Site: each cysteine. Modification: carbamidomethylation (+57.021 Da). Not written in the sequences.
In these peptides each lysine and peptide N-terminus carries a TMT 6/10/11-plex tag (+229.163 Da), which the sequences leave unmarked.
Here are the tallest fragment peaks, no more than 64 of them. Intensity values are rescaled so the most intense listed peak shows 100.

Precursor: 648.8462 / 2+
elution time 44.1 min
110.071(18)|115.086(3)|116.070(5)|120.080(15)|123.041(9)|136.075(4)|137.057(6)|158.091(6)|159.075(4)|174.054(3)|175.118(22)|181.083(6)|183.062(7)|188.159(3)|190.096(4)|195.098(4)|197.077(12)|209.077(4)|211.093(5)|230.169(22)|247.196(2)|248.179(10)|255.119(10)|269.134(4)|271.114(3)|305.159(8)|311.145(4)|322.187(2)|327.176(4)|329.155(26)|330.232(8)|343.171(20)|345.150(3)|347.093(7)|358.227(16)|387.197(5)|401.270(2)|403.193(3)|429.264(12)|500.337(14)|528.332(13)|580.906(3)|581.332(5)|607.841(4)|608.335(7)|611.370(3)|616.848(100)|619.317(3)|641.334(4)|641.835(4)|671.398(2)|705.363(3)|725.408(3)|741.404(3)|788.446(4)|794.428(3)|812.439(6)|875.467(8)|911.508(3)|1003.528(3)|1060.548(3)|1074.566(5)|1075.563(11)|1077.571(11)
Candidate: QAVM[Oxidation]NSVFR (98%)
Modified residues: oxidation on M4 | Precursor error: -6.2 ppm | Explained intensity: 49% | Bonds covered: 5 of 8 | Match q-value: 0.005 | Protein's organism: Mus musculus | Precursor neutral mass: 1295.678 Da | Order not shown by the fragments: M4-V7
Peak labels: 120.080 is immonium F, 158.091 is y1-NH3, 175.118 is y1, 230.169 is whole tag, 305.159 is y2-NH3, 322.187 is y2, 330.232 is a1, 358.227 is b1, 401.270 is a2, 429.264 is b2, 500.337 is a3, 528.332 is b3, 611.370 is b4-CH4SO, 616.848 is p-CH4SO(2+), 705.363 is y6-CH4SO, 725.408 is b5-CH4SO, 812.439 is b6-CH4SO, 875.467 is y8-CH4SO, 911.508 is b7-CH4SO

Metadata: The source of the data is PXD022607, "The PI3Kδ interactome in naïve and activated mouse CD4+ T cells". The origin of the sample is Mus musculus. The sample: material: CD4+ T cell blasts; extract: streptavidin affinity purification; mixed: p110δ-AviTag vs control pull-down, unstimulated vs TCR-stimulated. Cleaved with trypsin. Spectra were recorded on Q Exactive Plus using HCD fragmentation.